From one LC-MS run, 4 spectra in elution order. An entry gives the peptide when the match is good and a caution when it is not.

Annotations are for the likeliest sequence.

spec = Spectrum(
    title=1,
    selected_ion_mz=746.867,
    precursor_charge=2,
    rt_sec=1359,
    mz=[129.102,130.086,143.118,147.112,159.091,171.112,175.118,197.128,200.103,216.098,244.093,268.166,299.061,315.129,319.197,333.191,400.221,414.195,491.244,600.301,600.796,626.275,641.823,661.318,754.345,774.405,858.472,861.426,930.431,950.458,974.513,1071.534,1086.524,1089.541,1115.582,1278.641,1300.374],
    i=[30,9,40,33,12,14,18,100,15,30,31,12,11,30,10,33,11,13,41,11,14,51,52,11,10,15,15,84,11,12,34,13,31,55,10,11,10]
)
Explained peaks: no ion series assigned
Peptide matches: unidentified

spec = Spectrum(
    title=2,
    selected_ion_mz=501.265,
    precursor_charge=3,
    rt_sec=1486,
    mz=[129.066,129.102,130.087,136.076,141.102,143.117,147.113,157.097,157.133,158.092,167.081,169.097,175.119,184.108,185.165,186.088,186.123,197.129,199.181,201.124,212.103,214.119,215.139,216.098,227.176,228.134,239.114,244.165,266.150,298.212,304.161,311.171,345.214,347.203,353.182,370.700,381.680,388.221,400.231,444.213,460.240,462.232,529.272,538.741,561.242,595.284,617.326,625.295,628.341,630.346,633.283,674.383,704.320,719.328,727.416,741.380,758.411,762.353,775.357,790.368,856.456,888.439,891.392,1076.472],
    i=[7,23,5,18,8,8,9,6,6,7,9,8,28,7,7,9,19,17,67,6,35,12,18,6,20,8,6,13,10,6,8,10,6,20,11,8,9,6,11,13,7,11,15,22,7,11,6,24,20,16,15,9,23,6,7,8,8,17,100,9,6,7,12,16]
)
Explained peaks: no ion series assigned
Peptide matches: unidentified

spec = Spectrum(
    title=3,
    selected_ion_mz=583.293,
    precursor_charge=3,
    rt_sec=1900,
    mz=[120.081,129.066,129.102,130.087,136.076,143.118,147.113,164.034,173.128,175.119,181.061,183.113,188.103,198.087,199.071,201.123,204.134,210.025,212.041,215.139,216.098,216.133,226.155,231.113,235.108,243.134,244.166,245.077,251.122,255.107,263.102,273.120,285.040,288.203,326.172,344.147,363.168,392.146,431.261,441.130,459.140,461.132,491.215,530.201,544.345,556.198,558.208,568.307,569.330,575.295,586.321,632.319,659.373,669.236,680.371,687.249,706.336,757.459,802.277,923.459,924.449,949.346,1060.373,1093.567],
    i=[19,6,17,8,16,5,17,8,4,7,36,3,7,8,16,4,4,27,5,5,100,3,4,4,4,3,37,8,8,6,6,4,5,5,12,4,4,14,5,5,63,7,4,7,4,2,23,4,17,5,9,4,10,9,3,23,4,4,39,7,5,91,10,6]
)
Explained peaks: no ion series assigned
Peptide matches: no peptide assigned

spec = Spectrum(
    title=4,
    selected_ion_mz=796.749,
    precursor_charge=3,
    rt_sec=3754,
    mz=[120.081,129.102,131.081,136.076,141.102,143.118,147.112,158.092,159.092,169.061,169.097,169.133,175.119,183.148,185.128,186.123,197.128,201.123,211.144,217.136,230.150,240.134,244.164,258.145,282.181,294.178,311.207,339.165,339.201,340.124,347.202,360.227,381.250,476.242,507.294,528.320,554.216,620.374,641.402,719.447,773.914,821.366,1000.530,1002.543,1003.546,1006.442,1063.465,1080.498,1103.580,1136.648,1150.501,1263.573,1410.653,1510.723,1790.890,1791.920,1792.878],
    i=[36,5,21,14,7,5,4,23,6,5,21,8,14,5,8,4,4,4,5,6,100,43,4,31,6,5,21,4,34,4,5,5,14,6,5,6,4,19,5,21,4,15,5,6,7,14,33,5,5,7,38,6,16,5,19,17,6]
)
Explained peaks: no ion series assigned
Peptide matches: no reliable match

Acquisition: Proteolysis: trypsin. Fragmentation was carried out by HCD, with Q Exactive Plus as the instrument.